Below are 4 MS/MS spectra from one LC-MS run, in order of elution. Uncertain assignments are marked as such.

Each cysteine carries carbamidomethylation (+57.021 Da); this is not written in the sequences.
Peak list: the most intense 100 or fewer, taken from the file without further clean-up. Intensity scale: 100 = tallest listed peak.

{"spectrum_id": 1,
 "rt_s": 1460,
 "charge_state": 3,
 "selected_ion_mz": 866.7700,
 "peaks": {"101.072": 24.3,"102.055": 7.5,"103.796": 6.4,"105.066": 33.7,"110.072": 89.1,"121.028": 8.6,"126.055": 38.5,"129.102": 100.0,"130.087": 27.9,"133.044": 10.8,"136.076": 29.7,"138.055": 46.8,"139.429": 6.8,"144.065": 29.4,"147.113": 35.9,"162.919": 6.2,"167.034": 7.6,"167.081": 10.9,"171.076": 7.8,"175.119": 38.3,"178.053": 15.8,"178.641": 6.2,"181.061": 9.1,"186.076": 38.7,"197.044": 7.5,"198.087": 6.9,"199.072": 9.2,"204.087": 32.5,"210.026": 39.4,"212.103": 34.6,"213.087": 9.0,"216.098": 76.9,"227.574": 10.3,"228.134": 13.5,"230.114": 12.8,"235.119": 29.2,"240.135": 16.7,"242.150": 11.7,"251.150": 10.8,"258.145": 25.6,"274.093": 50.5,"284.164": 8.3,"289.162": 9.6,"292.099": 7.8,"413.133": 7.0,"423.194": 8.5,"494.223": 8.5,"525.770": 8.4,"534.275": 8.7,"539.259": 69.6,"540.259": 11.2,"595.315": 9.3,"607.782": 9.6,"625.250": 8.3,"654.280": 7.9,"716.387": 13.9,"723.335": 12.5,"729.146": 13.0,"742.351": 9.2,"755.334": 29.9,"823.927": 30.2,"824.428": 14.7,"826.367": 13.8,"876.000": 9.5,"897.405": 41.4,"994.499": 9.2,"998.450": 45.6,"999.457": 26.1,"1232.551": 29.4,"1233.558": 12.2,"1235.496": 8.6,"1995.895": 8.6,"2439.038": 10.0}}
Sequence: KESIHSIQGSIVSPHTAATN(+0.98)GGYSR (90%)
PTMs: deamidation on N20
Theoretical neutral mass: 2597.2834 Da
Matched peaks: imm. Q 101.07, imm. E 102.06, imm. H 110.07, imm. Y 136.08, y(1) 175.12, b(2)-H2O 240.14, b(2) 258.15, b(5)-H2O²⁺ 289.16, b(10)-NH3²⁺ 525.77, b(10)²⁺ 534.28, y(5) 539.26, y(5) 13C 540.26, b(5) 595.32, y(12)-H2O²⁺ 607.78, y(6) 654.28, y(7) 755.33, y(8) 826.37, y(9) 897.41, y(10) 998.45, y(10) 13C 999.46, y(12) 1232.55, y(12) 13C 1233.56

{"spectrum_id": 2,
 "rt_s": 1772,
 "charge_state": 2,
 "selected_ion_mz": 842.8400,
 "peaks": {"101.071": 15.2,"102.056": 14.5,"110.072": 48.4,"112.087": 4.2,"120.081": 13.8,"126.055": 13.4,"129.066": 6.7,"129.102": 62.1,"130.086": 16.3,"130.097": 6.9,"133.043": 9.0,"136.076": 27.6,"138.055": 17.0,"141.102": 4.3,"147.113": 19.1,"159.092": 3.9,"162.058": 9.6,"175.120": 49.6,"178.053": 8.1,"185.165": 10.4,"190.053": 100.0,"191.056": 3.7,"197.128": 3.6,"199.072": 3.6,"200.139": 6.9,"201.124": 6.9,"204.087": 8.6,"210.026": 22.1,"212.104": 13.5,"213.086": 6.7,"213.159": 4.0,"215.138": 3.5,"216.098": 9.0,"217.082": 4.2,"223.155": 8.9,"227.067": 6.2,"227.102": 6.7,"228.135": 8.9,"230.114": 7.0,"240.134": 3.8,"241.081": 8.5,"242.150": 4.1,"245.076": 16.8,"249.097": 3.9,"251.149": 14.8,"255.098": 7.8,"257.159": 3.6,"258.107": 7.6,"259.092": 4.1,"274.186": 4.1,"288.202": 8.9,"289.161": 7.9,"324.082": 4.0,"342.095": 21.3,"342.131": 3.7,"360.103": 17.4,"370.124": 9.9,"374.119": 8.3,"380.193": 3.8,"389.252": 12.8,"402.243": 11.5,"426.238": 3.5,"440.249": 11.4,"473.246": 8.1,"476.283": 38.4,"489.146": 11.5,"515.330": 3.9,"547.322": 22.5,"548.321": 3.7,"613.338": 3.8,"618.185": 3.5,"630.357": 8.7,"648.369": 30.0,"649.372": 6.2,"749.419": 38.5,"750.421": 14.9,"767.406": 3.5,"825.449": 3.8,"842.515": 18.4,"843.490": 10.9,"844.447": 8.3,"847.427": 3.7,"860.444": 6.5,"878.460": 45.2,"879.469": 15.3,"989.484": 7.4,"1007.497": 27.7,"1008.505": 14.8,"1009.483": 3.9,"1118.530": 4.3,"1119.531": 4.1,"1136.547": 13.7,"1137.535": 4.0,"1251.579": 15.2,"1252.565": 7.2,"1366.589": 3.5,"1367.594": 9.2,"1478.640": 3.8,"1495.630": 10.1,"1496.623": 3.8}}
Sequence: (+42.01)-M(+15.99)EDDEEETTASTLR (90%)
PTMs: acetylation on the N-terminus and oxidation on M1
Theoretical neutral mass: 1683.6781 Da
Matched peaks: imm. E 102.06, imm. R-NH3 112.09, a(1) 162.06, y(1) 175.12, b(1) 190.05, b(1) 13C 191.06, b(2)-CH4SO 255.10, y(2) 288.20, int. EDD-H2O 342.10, int. EDD 360.10, b(3)-CH4SO 370.12, int. DEE 374.12, y(3) 389.25, y(4) 476.28, int. EDDE 489.15, y(5) 547.32, y(5) 13C 548.32, y(6)-H2O 630.36, y(6) 648.37, y(6) 13C 649.37, y(7) 749.42, y(7) 13C 750.42, y(8)-H2O 860.44, y(8) 878.46, y(8) 13C 879.47, y(9)-H2O 989.48, y(9) 1007.50, y(9) 13C 1008.51, y(10)-H2O 1118.53, y(10)-H2O 13C 1119.53, y(10) 1136.55, y(11) 1251.58, y(12) 1366.59, y(13) 1495.63, y(13) 13C 1496.62

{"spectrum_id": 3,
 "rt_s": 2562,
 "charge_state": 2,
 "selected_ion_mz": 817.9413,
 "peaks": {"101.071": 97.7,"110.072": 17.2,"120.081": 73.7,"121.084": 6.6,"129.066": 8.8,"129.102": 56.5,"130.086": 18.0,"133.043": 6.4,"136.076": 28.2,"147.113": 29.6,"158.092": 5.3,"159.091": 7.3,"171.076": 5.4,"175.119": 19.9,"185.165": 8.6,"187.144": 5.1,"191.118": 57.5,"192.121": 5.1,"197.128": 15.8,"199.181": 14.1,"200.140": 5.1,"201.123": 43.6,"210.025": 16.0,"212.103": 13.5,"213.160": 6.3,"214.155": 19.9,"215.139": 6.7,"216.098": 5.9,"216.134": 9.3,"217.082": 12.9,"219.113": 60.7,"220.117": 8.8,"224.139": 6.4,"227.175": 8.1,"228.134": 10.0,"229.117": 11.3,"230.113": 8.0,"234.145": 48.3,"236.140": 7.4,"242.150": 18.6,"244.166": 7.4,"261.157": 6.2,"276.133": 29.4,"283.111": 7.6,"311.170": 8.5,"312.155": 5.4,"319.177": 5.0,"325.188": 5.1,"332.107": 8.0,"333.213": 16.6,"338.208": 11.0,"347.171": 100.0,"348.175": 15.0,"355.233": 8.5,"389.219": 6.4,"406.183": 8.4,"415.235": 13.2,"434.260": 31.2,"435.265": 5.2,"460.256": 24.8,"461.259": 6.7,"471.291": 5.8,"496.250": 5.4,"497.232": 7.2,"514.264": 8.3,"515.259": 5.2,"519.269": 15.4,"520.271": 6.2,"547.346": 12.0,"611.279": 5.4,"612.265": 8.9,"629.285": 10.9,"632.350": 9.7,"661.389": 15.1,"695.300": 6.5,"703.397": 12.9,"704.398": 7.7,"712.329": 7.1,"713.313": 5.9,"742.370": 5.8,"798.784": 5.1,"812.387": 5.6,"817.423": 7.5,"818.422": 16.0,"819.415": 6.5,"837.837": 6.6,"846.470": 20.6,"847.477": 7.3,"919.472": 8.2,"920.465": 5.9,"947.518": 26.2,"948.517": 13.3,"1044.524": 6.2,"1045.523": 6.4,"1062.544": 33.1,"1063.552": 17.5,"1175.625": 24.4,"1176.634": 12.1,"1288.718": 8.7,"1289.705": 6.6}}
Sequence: AFQLLDTGQNLTVSK (99%)
PTMs: none
Theoretical neutral mass: 1633.8675 Da
Matched peaks: imm. Q 101.07, imm. F 120.08, imm. F 13C 121.08, y(1)-H2O 129.10, y(1)-NH3 130.09, y(1) 147.11, int. LT-CO 187.14, a(2) 191.12, a(2) 13C 192.12, int. LT-H2O 197.13, int. LL-CO 199.18, int. NL-CO 200.14, int. TV 201.12, int. QL-CO 214.16, int. LT 215.14, y(2)-H2O 216.13, int. DT 217.08, b(2) 219.11, b(2) 13C 220.12, int. LL 227.18, int. NL 228.13, int. LD 229.12, y(2) 234.15, int. QL 242.15, int. FQ 276.13, a(3) 319.18, y(3) 333.21, b(3) 347.17, b(3) 13C 348.18, int. QLL 355.23, int. FQL 389.22, y(4) 434.26, y(4) 13C 435.27, b(4) 460.26, b(4) 13C 461.26, y(5) 547.35, y(6) 661.39, y(8) 846.47, y(8) 13C 847.48, y(9) 947.52, y(9) 13C 948.52, y(10)-H2O 1044.52, y(10)-NH3 1045.52, y(10) 1062.54, y(10) 13C 1063.55, y(11) 1175.63, y(11) 13C 1176.63, y(12) 1288.72

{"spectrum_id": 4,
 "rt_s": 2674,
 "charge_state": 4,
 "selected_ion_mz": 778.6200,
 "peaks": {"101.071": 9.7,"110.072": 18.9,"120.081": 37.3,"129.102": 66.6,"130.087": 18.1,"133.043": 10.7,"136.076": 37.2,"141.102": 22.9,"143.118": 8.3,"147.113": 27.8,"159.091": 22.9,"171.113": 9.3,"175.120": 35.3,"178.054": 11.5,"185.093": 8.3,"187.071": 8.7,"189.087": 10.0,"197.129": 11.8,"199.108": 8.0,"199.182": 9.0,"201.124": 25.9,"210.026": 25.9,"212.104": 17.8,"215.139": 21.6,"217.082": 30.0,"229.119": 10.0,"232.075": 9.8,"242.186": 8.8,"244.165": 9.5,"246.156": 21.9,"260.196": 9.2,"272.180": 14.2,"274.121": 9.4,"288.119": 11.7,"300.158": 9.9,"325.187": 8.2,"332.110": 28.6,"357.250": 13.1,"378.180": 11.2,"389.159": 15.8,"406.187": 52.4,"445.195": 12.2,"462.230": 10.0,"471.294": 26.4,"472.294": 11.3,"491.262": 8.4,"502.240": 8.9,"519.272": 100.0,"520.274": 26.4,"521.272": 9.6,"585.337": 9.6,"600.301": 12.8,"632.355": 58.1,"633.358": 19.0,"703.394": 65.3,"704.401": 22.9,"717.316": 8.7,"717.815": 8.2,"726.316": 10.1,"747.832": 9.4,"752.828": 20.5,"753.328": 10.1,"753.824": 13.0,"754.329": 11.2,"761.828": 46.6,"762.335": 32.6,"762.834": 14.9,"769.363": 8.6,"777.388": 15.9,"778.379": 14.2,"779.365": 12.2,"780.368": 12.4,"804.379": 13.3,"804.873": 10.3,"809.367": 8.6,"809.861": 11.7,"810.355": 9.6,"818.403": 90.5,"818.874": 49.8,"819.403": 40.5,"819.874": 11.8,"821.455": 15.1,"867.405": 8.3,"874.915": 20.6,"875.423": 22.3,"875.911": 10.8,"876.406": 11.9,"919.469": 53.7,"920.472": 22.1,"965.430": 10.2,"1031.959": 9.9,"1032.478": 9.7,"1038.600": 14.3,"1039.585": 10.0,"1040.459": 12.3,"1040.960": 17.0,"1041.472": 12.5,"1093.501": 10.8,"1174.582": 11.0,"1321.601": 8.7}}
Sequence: LKENN(+0.98)HCHVACSALITDDLTDAIICAR (55%); LKEN(+0.98)NHCHVACSALITDDLTDAIICAR (40%)
Too few site-determining ions to place the modification firmly.
Matched peaks (top candidate): imm. H 110.07, imm. C(cam) 133.04, int. VA-CO 143.12, int. VA 171.11, y(1) 175.12, int. DA 187.07, int. TD-CO 189.09, int. IT-H2O 197.13, int. DL-CO 201.12, int. IT 215.14, int. TD 217.08, int. DL 229.12, int. AC 232.08, b(2) 242.19, y(2) 246.16, int. IC 274.12, int. TDA 288.12, int. DAI 300.16, int. TDD 332.11, y(3)-NH3 389.16, y(3) 406.19, int. ITDD 445.20, y(4)-NH3 502.24, y(4) 519.27, y(4) 13C 520.27, b(5) 600.30, y(5) 632.36, y(5) 13C 633.36, y(6) 703.39, y(6) 13C 704.40, b(12)²⁺ 726.32, b(13)-H2O²⁺ 752.83, b(13)-H2O²⁺ 13C 753.33, b(13)-H2O²⁺ 13C2 753.82, b(13)-H2O²⁺ 13C3 754.33, b(13)²⁺ 761.83, b(13)²⁺ 13C 762.34, b(13)²⁺ 13C2 762.83, b(14)-H2O²⁺ 809.37, b(14)-NH3²⁺ 809.86, b(15)²⁺ 874.92, b(15)²⁺ 13C 875.42, y(8) 919.47, y(8) 13C 920.47, b(18)-NH3²⁺ 1031.96, b(18)²⁺ 1040.46, b(18)²⁺ 13C 1040.96

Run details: Sample origin: Homo sapiens. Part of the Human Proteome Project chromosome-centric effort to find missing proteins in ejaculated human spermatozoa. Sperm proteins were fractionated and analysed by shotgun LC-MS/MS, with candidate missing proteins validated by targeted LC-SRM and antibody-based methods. Experimental condition: material: ejaculated spermatozoa. Protease used: trypsin. Ion dissociation was performed by HCD.